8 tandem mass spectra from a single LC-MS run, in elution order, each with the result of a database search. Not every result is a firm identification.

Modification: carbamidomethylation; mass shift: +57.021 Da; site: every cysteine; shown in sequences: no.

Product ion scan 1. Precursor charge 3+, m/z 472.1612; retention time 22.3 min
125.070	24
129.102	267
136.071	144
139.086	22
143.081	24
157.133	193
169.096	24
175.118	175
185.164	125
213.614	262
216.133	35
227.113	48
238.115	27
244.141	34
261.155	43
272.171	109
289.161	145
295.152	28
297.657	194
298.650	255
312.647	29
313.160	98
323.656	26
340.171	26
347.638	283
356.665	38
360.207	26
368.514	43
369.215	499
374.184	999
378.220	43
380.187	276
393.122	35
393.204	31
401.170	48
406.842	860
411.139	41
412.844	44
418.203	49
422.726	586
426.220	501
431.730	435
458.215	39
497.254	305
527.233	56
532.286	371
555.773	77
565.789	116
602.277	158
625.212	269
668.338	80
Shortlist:
1) SRS(+79.97)Y(+79.97)S(+79.97)PAHNR: 95%
Matched intensity: 21%
Bond coverage: 7 of 9
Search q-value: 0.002
Neutral mass: 1413.462 Da
Matched peaks: 175.118 [y1]; 213.614 [y3^2]; 227.113 [b2-NH3]; 244.141 [b2]; 289.161 [y2]; 297.657 [y5^2]; 313.160 [b3-H3PO4]; 393.122 [b3-H2O]; 411.139 [b3]; 426.220 [y3]; 497.254 [y4]

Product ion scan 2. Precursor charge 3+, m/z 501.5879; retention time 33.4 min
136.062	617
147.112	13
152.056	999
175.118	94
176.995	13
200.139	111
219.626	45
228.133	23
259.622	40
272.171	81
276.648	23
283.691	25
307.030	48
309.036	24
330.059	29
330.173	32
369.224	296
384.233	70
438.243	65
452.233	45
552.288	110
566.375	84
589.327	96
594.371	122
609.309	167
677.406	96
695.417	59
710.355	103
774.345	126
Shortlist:
1) NIRPITTGNS(+79.97)PPR: 99%
Matched intensity: 45%
Bond coverage: 7 of 12
Neutral mass: 1501.742 Da
Matched peaks: 175.118 [y1]; 200.139 [a2]; 219.626 [y4-H3PO4^2]; 228.133 [b2]; 272.171 [y2]; 276.648 [y5-H3PO4^2]; 369.224 [y3]; 384.233 [b3]; 438.243 [y4-H3PO4]; 552.288 [y5-H3PO4]; 566.375 [a5]; 589.327 [y11-H3PO4^2]; 594.371 [b5]; 609.309 [y6-H3PO4]; 677.406 [b6-H2O]; 695.417 [b6]; 710.355 [y7-H3PO4]

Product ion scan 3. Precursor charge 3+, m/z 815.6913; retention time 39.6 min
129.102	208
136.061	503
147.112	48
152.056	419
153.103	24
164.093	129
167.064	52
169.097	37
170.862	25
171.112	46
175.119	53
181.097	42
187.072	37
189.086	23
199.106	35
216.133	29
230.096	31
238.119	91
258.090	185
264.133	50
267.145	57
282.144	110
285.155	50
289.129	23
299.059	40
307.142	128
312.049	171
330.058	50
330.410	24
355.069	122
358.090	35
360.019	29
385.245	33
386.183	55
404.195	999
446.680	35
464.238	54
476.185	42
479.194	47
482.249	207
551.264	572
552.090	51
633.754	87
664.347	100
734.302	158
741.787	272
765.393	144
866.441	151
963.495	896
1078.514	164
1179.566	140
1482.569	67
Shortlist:
1) KSS(+79.97)PSHSTTSGETDPTTIFPCK: 75%
2) KSSPS(+79.97)HSTTSGETDPTTIFPCK: 10%
3) KSSPSHS(+79.97)TTSGETDPTTIFPCK: 5%
Neutral mass: 2444.052 Da
Matched peaks under the best match: 129.102 [y1-H2O]; 147.112 [y1]; 187.072 [int(GE)]; 189.086 [int(ST)]; 199.106 [b2-NH3]; 216.133 [b2]; 230.096 [int(PC-CO)]; 258.090 [int(PC)]; 285.155 [b3-H3PO4]; 289.129 [y2-H2O]; 307.142 [y2]; 386.183 [y3-H2O]; 404.195 [y3]; 446.680 [b8^2]; 482.249 [y8^2]; 551.264 [y4]; 633.754 [b12^2]; 664.347 [y5]; 741.787 [b14^2]; 765.393 [y6]; 866.441 [y7]; 963.495 [y8]; 1078.514 [y9]; 1179.566 [y10]; 1482.569 [b14]

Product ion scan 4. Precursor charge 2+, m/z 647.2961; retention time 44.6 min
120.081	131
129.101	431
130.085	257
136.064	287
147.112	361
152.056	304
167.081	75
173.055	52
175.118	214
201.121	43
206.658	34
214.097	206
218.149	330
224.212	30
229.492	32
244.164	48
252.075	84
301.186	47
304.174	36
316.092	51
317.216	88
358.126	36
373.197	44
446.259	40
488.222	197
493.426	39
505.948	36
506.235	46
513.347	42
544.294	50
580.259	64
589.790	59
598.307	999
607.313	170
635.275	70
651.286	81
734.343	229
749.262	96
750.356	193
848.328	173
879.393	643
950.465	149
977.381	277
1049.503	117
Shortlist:
1) RFS(+79.97)DYVEVAK: 99%
Matched intensity: 65%
Bond coverage: 6 of 9
Neutral mass: 1292.578 Da
Matched peaks: 120.081 [F immonium]; 129.101 [y1-H2O]; 130.085 [y1-NH3]; 147.112 [y1]; 201.121 [y2-NH3]; 218.149 [y2]; 304.174 [b2]; 317.216 [y3]; 373.197 [b3-H3PO4]; 446.259 [y4]; 488.222 [b4-H3PO4]; 598.307 [prec-H3PO4^2]; 651.286 [b5-H3PO4]; 749.262 [b5]; 750.356 [b6-H3PO4]; 848.328 [b6]; 879.393 [b7-H3PO4]; 977.381 [b7]; 1049.503 [b9-H3PO4]

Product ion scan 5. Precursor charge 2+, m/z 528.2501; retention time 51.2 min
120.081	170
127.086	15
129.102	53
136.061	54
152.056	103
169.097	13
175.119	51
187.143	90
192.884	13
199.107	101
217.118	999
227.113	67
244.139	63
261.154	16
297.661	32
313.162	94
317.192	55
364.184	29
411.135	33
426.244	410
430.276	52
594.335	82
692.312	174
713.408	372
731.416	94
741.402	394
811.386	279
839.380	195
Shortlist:
1) SRS(+79.97)LPAFPT: 95%
Matched intensity: 76%
Bond coverage: 4 of 8
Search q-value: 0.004
Neutral mass: 1054.486 Da
Matched peaks: 120.081 [F immonium]; 169.097 [int(PA)]; 199.107 [y2-H2O]; 217.118 [y2]; 227.113 [b2-NH3]; 244.139 [b2]; 313.162 [b3-H3PO4]; 364.184 [y3]; 411.135 [b3]; 426.244 [b4-H3PO4]; 594.335 [b6-H3PO4]; 692.312 [b6]; 741.402 [b7-H3PO4]; 811.386 [a7]; 839.380 [b7]

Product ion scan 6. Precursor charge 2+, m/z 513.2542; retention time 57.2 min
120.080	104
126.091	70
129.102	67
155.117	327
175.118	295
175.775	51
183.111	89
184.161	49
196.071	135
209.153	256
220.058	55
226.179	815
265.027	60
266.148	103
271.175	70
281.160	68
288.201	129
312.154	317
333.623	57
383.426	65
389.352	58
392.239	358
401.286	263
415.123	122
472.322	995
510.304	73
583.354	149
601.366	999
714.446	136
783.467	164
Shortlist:
1) GSS(+79.97)LEALLR: 95%
Matched intensity: 55%
Bond coverage: 6 of 8
Neutral mass: 1024.494 Da
Matched peaks: 175.118 [y1]; 271.175 [y2-NH3]; 288.201 [y2]; 392.239 [y7-H3PO4^2]; 401.286 [y3]; 472.322 [y4]; 583.354 [y5-H2O]; 601.366 [y5]; 714.446 [y6]; 783.467 [y7-H3PO4]

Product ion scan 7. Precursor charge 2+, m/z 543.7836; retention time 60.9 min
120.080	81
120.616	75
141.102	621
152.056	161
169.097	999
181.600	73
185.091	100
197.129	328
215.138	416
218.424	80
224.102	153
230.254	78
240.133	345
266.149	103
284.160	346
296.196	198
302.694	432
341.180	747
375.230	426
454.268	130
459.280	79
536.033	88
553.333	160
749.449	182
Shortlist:
1) APAPVVLGS(+79.97)PV: 99%
Matched intensity: 71%
Bond coverage: 3 of 10
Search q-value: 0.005
Neutral mass: 1085.553 Da
Matched peaks: 141.102 [a2]; 169.097 [b2]; 197.129 [y2-H2O]; 215.138 [y2]; 240.133 [b3]; 266.149 [int(PAP)]; 284.160 [y3-H3PO4]; 296.196 [int(PVV)]; 341.180 [y4-H3PO4]; 454.268 [y5-H3PO4]; 553.333 [y6-H3PO4]; 749.449 [y8-H3PO4]

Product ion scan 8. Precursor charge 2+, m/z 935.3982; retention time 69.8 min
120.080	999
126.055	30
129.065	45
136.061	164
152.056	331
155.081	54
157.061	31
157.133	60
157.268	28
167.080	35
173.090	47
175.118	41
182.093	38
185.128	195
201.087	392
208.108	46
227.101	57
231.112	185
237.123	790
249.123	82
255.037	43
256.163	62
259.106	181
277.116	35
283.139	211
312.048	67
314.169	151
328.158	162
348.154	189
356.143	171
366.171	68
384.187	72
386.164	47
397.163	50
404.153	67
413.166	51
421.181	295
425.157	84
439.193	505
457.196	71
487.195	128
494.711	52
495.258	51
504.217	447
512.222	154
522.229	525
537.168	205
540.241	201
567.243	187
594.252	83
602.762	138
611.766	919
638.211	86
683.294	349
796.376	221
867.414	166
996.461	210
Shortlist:
1) SS(+79.97)PGQTPEEGAQALAEFA: 55%
2) S(+79.97)SPGQTPEEGAQALAEFA: 30%
Neutral mass: 1868.782 Da
Matched peaks under the best match: 120.080 [F immonium]; 157.061 [b2-H3PO4]; 237.123 [y2]; 255.037 [b2]; 256.163 [int(ALA)]; 283.139 [int(PGQ)]; 314.169 [int(LAE)]; 328.158 [int(GAQA)]; 348.154 [y3-H2O]; 356.143 [int(PEE)]; 384.187 [int(PGQT)]; 386.164 [int(EGAQ)]; 413.166 [int(PEEG)]; 439.193 [b5-H3PO4]; 537.168 [b5]; 540.241 [b6-H3PO4]; 638.211 [b6]

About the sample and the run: The origin of the sample is Homo sapiens. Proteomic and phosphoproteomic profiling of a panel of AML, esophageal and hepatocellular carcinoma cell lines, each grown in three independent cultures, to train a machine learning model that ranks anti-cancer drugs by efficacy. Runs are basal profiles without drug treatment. The sample: material: cancer cell line. Digestion was done with trypsin. Mass spectrometer used: Q Exactive Plus.